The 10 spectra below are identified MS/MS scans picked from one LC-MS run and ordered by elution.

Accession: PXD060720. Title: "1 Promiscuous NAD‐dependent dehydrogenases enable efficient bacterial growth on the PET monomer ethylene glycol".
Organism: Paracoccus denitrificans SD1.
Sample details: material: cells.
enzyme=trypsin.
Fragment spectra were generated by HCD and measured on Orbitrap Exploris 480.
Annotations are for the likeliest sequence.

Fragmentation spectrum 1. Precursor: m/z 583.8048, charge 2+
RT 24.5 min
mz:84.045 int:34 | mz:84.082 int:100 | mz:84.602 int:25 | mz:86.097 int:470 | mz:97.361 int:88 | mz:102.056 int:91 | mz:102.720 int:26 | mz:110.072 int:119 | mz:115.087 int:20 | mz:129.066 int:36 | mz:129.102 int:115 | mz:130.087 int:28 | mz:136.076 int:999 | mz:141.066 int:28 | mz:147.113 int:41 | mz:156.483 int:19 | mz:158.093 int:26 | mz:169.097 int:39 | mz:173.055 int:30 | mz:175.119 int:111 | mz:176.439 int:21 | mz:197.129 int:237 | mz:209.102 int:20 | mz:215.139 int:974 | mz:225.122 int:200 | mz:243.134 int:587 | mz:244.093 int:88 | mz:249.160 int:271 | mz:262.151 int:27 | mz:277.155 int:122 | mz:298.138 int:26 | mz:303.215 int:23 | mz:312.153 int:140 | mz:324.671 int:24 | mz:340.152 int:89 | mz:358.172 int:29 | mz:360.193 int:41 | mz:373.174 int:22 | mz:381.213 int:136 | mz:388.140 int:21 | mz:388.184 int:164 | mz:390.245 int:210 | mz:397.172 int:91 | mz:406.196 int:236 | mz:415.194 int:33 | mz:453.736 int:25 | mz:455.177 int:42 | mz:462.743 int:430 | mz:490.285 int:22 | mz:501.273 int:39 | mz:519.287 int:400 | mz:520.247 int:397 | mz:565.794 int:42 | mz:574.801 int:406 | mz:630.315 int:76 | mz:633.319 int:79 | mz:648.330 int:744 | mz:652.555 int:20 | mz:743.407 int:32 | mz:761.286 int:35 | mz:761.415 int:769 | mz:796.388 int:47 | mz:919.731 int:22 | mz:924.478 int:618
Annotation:
y1+	147.113
y2+	303.215
y3+	390.245
y5++	324.671
y6+	761.415
y6++	381.213
y7+	924.478
y7++	462.743
b2+	243.134
b3+	406.196
b4+	519.287
b5+	648.330
y1-H2O+	129.102
y1-NH3+	130.087
y6-H2O+	743.407
y7-H2O++	453.736
b2-H2O+	225.122
b3-H2O+	388.184
b4-H2O+	501.273
b5-H2O+	630.315
a1+	102.056
a2+	215.139
p-H2O++	574.801
internal-LY-CO	249.160
internal-LY	277.155
imm(E-H2O)	84.045
imm(K-NH3)	84.082
imm(L/I)	86.097
imm(Y)	136.076
Likeliest peptide: ELYLEESRK
Estimated probability: 0.99
Runners-up: nothing close
Formula: C51H83N13O18
Monoisotopic mass: 1165.5979 Da
Share of listed intensity explained: 79%
Cleavages seen: 7 of 8
Organism: Paracoccus denitrificans
Order taken from the database: E1-L2

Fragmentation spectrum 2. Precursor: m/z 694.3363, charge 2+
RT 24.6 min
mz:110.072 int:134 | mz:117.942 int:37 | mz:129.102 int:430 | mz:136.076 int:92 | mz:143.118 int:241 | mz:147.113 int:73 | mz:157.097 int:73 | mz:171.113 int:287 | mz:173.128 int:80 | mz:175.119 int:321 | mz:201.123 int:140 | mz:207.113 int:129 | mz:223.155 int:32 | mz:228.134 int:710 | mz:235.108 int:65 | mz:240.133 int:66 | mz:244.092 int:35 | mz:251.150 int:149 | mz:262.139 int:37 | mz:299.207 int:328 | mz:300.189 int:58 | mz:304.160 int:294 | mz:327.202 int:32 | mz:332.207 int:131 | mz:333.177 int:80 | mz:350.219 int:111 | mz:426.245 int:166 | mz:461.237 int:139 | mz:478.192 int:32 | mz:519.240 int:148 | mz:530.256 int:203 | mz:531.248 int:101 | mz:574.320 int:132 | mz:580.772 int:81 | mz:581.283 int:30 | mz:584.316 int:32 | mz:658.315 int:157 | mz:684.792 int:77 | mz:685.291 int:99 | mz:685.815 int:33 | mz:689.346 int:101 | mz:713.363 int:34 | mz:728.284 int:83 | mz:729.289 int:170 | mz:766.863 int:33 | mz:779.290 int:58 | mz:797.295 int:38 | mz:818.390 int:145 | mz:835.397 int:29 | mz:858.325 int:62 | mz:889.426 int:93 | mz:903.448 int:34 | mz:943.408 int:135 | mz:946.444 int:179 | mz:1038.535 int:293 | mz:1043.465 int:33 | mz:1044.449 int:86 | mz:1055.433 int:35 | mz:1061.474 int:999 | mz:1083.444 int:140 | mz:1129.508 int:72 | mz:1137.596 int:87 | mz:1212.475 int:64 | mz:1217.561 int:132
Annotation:
y1+	147.113
y2+	262.139
y3+	333.177
y4+	461.237
y5+	574.320
y6+	689.346
y7+	818.390
y8+	889.426
y9+	946.444
y10+	1061.474
y11++	580.772
y12+	1217.561
b2+	171.113
b3+	228.134
b4+	327.202
y1-H2O+	129.102
y10-H2O+	1043.465
y10-NH3+	1044.449
a2+	143.118
a4+	299.207
internal-GV	157.097
internal-DGA	244.092
Likeliest peptide: VAGVDGAEDIQADK
Estimated probability: 0.99
Runners-up: nothing close
Formula: C57H94N16O24
Monoisotopic mass: 1386.6627 Da
Share of listed intensity explained: 51%
Cleavages seen: 12 of 13
Organism: Paracoccus denitrificans
Order taken from the database: V1-A2
Looks chimeric with: GSISVDDEGTPPGR (2+), giving y1+ 175.119, y4+ 426.245, y6+ 584.316, y7+ 713.363, y9+ 943.408, y11+ 1129.508

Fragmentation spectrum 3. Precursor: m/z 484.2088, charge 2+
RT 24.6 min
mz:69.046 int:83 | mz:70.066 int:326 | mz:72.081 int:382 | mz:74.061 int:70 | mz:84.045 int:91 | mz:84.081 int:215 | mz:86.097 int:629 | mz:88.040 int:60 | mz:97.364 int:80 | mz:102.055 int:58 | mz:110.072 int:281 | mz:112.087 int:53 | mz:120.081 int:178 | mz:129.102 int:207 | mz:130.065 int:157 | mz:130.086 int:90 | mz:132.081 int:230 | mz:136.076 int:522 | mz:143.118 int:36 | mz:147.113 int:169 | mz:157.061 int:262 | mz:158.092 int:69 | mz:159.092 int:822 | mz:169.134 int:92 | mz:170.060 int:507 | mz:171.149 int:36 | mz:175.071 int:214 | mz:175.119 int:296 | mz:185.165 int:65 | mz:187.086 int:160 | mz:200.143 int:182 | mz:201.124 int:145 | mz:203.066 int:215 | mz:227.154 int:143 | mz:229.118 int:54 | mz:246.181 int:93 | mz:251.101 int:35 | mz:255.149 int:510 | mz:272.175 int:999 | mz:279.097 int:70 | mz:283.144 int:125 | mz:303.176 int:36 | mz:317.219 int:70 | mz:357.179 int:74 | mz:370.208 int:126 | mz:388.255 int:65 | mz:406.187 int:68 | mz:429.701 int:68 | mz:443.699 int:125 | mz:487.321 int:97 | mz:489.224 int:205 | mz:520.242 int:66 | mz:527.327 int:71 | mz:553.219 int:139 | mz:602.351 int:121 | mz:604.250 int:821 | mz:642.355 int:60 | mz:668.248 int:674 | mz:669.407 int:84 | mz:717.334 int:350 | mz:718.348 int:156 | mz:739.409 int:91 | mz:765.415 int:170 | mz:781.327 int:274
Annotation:
y1+	175.119
y2+	303.176
y3+	406.187
y4+	553.219
y5+	668.248
y6+	781.327
y1-NH3+	158.092
y4-CH4SO+	489.224
y5-CH4SO+	604.250
y6-CH4SO+	717.334
a2+	272.175
imm(Q-NH3)	84.045
imm(L/I)	86.097
imm(D)	88.040
imm(R-NH3)	112.087
imm(W)	159.092
Likeliest peptide: WIDM[+15.9949]CQR
Estimated probability: 0.90
Runners-up: nothing close
Organism: Paracoccus denitrificans
Looks chimeric with: SDYDVAAVK (2+), giving y1+ 147.113, b2+ 203.066, y2+ 246.181, y3+ 317.219, y4+ 388.255, y5+ 487.321, y6+ 602.351, y7+ 765.415

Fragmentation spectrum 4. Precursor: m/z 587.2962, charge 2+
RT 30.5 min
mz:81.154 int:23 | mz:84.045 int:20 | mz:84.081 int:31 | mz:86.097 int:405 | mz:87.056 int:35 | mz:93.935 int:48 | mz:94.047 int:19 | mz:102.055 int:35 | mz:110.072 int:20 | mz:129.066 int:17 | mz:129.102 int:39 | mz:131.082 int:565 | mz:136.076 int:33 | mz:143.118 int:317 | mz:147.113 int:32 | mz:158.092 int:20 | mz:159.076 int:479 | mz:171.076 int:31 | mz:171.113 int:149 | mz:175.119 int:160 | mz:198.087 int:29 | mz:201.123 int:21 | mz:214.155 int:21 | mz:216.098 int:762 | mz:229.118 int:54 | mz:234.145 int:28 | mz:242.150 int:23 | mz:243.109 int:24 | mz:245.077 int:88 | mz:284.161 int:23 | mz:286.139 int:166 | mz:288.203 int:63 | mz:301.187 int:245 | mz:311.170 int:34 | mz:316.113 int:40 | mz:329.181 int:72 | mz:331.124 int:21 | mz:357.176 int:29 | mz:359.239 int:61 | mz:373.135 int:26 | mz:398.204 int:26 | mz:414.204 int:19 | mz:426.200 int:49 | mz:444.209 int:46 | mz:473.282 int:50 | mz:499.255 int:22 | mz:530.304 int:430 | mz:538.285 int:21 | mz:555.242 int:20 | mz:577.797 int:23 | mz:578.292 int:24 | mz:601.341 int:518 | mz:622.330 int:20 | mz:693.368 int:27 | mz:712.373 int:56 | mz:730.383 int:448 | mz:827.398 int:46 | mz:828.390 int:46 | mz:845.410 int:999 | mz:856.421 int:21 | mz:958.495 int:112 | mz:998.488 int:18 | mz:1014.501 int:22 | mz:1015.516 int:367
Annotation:
y1+	175.119
y2+	288.203
y3+	359.239
y4+	473.282
y5+	530.304
y6+	601.341
y7+	730.383
y8+	845.410
y9+	958.495
y10+	1015.516
b2+	159.076
b3+	216.098
b4+	329.181
b5+	444.209
y1-NH3+	158.092
y7-H2O+	712.373
y8-H2O+	827.398
y8-NH3+	828.390
y8-H2O++	414.204
y10-NH3+	998.488
y10-H2O++	499.255
b3-H2O+	198.087
b4-H2O+	311.170
b5-H2O+	426.200
b6-H2O+	555.242
a2+	131.082
a4+	301.187
p-H2O++	578.292
internal-AG	129.066
internal-GL-CO	143.118
internal-GL	171.113
internal-LD-CO	201.123
internal-LD	229.118
internal-AGL	242.150
internal-AGN	243.109
internal-DE	245.077
internal-GLD	286.139
internal-DEA	316.113
internal-AGLD	357.176
internal-DEAG	373.135
imm(E-H2O)	84.045
imm(L/I)	86.097
imm(N)	87.056
imm(E)	102.055
Likeliest peptide: SAGLDEAGNALR
Estimated probability: 0.99
Runners-up: nothing close
Formula: C47H80N16O19
Monoisotopic mass: 1172.5786 Da
Share of listed intensity explained: 93%
Cleavages seen: 10 of 11
Organism: Paracoccus denitrificans
Order taken from the database: S1-A2

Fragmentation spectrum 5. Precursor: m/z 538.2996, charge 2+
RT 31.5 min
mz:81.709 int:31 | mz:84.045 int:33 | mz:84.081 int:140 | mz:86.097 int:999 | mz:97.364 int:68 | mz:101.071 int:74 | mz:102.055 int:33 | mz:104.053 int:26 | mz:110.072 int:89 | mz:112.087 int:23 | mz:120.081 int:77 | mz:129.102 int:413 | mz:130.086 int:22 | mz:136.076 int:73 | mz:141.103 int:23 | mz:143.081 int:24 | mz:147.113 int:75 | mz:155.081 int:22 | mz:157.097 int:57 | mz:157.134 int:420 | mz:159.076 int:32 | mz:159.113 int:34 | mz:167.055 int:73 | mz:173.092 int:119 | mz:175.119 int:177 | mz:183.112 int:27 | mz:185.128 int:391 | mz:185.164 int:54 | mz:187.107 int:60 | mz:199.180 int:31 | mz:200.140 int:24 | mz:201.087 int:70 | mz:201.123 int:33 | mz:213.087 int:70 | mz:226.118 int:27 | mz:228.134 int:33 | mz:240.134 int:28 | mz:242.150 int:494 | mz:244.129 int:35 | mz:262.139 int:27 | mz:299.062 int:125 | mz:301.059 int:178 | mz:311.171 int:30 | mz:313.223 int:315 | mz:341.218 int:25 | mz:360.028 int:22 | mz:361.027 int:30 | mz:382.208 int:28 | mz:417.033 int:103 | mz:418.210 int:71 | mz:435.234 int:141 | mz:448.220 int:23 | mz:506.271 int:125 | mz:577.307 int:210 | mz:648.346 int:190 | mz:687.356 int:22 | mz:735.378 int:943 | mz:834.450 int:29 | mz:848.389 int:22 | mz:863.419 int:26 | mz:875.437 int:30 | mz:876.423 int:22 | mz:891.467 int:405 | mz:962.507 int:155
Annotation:
y1+	175.119
y3+	435.234
y4+	506.271
y5+	577.307
y6+	648.346
y7+	735.378
y8+	834.450
y9+	891.467
y10+	962.507
b2+	185.128
b3+	242.150
b4+	341.218
y3-NH3+	418.210
a2+	157.134
a4+	313.223
internal-GV-CO	129.102
internal-AA	143.081
internal-GV	157.097
internal-SA	159.076
internal-VS-CO	159.113
internal-VS	187.107
internal-GVS-H2O	226.118
internal-AGV	228.134
internal-AAP	240.134
internal-GVS	244.129
internal-AAAP	311.171
imm(L/I)	86.097
imm(R-NH3)	112.087
imm(Y)	136.076
Likeliest peptide: LAGVSAAAPYR
Estimated probability: 0.99
Runners-up: nothing close
Formula: C48H78N14O14
Monoisotopic mass: 1074.5822 Da
Share of listed intensity explained: 76%
Cleavages seen: 9 of 10
Organism: Paracoccus denitrificans
Order taken from the database: P9-Y10

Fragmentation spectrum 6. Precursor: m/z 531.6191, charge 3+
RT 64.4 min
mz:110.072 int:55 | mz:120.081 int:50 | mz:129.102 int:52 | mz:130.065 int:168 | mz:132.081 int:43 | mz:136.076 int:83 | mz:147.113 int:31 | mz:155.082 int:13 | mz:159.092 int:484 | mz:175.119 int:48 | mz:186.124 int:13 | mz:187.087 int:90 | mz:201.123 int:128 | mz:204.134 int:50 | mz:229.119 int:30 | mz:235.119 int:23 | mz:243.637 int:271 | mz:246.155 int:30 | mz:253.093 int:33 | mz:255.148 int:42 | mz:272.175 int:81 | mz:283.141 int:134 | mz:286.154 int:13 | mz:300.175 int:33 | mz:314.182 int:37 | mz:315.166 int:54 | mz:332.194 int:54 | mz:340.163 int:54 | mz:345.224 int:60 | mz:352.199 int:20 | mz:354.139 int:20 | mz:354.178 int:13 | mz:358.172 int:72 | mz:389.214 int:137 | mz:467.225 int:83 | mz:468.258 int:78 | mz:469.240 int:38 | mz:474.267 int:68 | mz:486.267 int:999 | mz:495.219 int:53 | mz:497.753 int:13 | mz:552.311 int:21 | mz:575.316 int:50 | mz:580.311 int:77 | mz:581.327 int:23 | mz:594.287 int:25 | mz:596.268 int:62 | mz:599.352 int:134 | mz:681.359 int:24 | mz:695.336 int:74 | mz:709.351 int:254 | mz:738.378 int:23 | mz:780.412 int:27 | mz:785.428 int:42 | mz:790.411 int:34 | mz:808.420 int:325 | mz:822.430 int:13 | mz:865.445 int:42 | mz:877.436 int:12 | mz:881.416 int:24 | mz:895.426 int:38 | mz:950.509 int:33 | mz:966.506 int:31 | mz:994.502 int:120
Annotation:
y1+	147.113
y2+	204.134
y3+	332.194
y4+	389.214
y5+	486.267
y5++	243.637
y6+	599.352
y7+	785.428
b3+	352.199
b4+	467.225
b5+	580.311
b6+	709.351
b7+	808.420
b8+	994.502
b8++	497.753
y1-H2O+	129.102
y2-H2O+	186.124
y3-H2O+	314.182
y3-NH3+	315.166
y5-NH3+	469.240
b7-H2O+	790.411
a5+	552.311
a6+	681.359
a8+	966.506
internal-PG	155.082
internal-DL-CO	201.123
internal-DL	229.119
internal-HD	253.093
internal-PGQ	283.141
internal-VW	286.154
internal-PGQG	340.163
internal-THD	354.139
internal-HDLE	495.219
imm(H)	110.072
imm(W)	159.092
Likeliest peptide: ITHDLEVWLPGQGK
Estimated probability: 0.99
Runners-up: nothing close
Formula: C73H113N19O21
Monoisotopic mass: 1591.8358 Da
Share of listed intensity explained: 73%
Cleavages seen: 11 of 13
Organism: Paracoccus denitrificans
Order taken from the database: I1-H3

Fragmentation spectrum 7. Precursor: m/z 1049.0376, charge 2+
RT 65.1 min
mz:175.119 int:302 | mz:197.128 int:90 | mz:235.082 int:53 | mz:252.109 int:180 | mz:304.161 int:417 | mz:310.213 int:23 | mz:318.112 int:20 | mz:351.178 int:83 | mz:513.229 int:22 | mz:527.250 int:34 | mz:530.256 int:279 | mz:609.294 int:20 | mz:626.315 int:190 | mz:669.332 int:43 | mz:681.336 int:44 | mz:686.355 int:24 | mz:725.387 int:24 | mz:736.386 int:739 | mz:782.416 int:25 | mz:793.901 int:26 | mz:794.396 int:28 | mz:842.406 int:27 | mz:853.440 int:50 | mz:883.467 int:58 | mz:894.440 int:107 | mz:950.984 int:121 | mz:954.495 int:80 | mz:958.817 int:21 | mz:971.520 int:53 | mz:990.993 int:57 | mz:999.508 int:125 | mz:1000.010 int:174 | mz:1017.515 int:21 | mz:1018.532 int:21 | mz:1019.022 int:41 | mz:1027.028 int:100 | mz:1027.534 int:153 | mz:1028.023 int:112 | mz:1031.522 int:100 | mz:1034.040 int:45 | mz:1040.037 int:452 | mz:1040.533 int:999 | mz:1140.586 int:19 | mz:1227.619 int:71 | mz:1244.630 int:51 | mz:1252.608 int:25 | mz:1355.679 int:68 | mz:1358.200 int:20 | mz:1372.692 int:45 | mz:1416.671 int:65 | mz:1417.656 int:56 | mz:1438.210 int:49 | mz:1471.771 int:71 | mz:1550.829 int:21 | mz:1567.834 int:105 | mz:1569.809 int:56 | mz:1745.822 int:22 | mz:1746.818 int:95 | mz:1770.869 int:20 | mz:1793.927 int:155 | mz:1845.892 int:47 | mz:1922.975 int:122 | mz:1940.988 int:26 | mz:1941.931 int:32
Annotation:
y1+	175.119
y2+	304.161
y4+	530.256
y5+	686.355
y8+	971.520
y10+	1244.630
y11+	1372.692
y12+	1471.771
y12++	736.386
y13++	793.901
y15++	894.440
y16++	950.984
y17++	999.508
b2+	197.128
b3+	310.213
b6+	626.315
b7+	725.387
b8+	853.440
b14+	1567.834
b16+	1793.927
b17+	1922.975
y4-NH3+	513.229
y5-NH3+	669.332
y6-NH3+	782.416
y7-NH3+	883.467
y8-NH3+	954.495
y9-NH3+	1140.586
y10-NH3+	1227.619
y11-NH3+	1355.679
y14-NH3++	842.406
y15-NH3+	1770.869
y17-NH3++	990.993
b6-NH3+	609.294
p-H2O++	1040.037
p-NH3++	1040.533
internal-PLSND	527.250
y13++ iso1	794.396
y17++ iso1	1000.010
Likeliest peptide: VPLSNDVQSWATLRPEER
Estimated probability: 0.99
Runners-up: nothing close
Formula: C91H145N27O30
Monoisotopic mass: 2096.0651 Da
Share of listed intensity explained: 78%
Cleavages seen: 12 of 17
Organism: Paracoccus denitrificans
Order taken from the database: S4-N5, S9-W10, A11-L13, P15-E16

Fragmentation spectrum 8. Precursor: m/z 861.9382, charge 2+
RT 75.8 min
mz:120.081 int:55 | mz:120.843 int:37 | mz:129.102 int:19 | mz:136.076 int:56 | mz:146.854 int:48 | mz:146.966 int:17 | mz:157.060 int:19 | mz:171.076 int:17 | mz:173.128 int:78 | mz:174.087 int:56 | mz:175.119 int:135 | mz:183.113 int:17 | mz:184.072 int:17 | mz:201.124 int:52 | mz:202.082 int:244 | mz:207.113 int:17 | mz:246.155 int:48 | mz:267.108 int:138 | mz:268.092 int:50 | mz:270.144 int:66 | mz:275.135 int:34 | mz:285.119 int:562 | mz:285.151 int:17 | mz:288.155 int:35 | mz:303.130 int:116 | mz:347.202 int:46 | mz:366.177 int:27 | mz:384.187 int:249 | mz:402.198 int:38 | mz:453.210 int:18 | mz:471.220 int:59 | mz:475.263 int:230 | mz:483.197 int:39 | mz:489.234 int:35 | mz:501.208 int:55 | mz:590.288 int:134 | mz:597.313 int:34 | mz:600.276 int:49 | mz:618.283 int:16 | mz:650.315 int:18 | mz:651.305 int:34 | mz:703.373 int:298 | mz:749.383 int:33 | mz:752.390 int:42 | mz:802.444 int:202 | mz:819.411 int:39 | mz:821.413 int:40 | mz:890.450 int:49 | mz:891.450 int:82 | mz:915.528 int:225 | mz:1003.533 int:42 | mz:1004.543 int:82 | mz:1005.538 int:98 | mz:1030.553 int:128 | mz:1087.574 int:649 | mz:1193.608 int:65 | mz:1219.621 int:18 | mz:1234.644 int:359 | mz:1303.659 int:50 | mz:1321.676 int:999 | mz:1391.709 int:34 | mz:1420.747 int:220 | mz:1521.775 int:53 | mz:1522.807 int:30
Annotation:
y1+	175.119
y2+	246.155
y3+	347.202
y4+	475.263
y5+	590.288
y6+	703.373
y7+	802.444
y8+	915.528
y9+	1030.553
y10+	1087.574
y11+	1234.644
y12+	1321.676
y13+	1420.747
b2+	202.082
b3+	303.130
b4+	402.198
b5+	489.234
y12-H2O+	1303.659
y14-H2O++	752.390
b2-H2O+	184.072
b3-H2O+	285.119
b4-H2O+	384.187
b5-H2O+	471.220
b6-H2O+	618.283
a2+	174.087
a3+	275.135
internal-TV-CO	173.128
internal-TV-H2O	183.113
internal-TV	201.124
internal-STV-H2O	270.144
internal-STV	288.155
imm(F)	120.081
Likeliest peptide: NSTVSFGDLVLDQTAR
Estimated probability: 0.99
Runners-up: nothing close
Formula: C73H119N21O27
Monoisotopic mass: 1721.8584 Da
Share of listed intensity explained: 80%
Cleavages seen: 14 of 15
Organism: Paracoccus denitrificans
Order taken from the database: N1-S2

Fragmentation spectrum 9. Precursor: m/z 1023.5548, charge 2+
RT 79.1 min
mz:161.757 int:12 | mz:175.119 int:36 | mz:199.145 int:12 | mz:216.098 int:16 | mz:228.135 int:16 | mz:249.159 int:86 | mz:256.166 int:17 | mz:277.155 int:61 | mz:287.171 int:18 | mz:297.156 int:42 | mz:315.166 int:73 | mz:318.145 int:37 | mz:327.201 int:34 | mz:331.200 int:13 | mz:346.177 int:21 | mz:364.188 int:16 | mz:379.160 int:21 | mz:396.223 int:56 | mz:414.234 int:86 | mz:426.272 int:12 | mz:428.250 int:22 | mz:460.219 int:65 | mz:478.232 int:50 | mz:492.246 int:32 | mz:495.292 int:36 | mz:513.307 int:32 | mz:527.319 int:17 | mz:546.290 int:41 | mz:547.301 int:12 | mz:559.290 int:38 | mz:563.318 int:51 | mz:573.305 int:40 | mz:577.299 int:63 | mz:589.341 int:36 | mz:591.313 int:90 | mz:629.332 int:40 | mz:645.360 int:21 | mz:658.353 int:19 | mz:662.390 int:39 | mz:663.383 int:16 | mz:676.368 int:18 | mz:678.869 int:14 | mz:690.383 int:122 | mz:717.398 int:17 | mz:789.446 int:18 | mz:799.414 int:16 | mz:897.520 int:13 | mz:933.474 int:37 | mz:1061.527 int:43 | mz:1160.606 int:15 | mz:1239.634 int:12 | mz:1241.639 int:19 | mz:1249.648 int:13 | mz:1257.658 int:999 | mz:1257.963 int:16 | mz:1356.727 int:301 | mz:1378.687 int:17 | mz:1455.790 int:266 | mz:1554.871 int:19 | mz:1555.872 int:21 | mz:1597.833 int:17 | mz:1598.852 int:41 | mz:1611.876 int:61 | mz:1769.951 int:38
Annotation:
y1+	175.119
y5+	589.341
y6+	717.398
y8+	933.474
y9+	1061.527
y10+	1160.606
y11+	1257.658
y11++	629.332
y12+	1356.727
y12++	678.869
y13+	1455.790
y14+	1554.871
y15+	1611.876
y17+	1769.951
b2+	277.155
b3+	364.188
b5+	492.246
b6+	591.313
b7+	690.383
b8+	789.446
y11-H2O+	1239.634
b3-H2O+	346.177
b6-H2O+	573.305
a2+	249.159
a6+	563.318
a7+	662.390
internal-VV	199.145
internal-QS	216.098
internal-VQ	228.135
internal-GVV	256.166
internal-VQS-H2O	297.156
internal-VQS	315.166
internal-AGVV	327.201
internal-QGPL	396.223
y14+ iso1	1555.872
Likeliest peptide: YISAGVVVPVQSEQGPLFR
Estimated probability: 0.99
Runners-up: nothing close
Formula: C94H148N24O27
Monoisotopic mass: 2045.0946 Da
Share of listed intensity explained: 78%
Cleavages seen: 13 of 18
Organism: Paracoccus denitrificans
Order taken from the database: Y1-I2, S12-E13, G15-F18

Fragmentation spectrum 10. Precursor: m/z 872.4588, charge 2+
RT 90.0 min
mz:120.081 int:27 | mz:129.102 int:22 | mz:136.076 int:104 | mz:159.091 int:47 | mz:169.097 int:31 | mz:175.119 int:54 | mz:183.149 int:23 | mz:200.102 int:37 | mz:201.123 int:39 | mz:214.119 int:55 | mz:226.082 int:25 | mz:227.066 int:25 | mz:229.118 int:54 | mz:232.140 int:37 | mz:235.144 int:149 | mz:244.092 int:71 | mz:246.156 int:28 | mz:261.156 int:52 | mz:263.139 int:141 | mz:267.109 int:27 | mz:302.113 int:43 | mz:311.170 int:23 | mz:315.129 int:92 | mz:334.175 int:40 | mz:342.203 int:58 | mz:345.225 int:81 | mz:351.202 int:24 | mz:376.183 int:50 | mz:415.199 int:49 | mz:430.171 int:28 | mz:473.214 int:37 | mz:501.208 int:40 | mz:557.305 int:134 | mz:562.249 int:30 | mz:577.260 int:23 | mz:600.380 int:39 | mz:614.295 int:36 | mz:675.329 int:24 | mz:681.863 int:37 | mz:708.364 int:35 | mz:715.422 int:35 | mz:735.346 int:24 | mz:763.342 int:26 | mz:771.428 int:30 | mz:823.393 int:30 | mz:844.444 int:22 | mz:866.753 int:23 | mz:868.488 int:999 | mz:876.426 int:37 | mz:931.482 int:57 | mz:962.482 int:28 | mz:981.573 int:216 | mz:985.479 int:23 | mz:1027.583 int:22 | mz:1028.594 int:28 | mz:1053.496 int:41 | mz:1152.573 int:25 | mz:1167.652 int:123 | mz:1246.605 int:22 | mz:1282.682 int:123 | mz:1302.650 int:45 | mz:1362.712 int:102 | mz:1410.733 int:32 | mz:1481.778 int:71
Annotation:
y1+	175.119
y2+	246.156
y3+	345.225
y5+	557.305
y7+	771.428
y8+	868.488
y9+	981.573
y10+	1167.652
y11+	1282.682
y12+	1410.733
y13+	1481.778
b2+	263.139
b3+	334.175
b5+	577.260
b6+	763.342
b7+	876.426
a2+	235.144
a6+	735.346
internal-AQ	200.102
internal-QD	244.092
internal-DW	302.113
internal-AQD	315.129
internal-DWL	415.199
internal-QDW	430.171
internal-AQDW	501.208
imm(Y)	136.076
imm(W)	159.091
Likeliest peptide: YVAQDWLPTLPDVAR
Estimated probability: 0.99
Runners-up: nothing close
Formula: C81H122N20O23
Monoisotopic mass: 1742.8992 Da
Share of listed intensity explained: 68%
Cleavages seen: 11 of 14
Organism: Paracoccus denitrificans
Order taken from the database: Y1-V2, T9-L10, P11-D12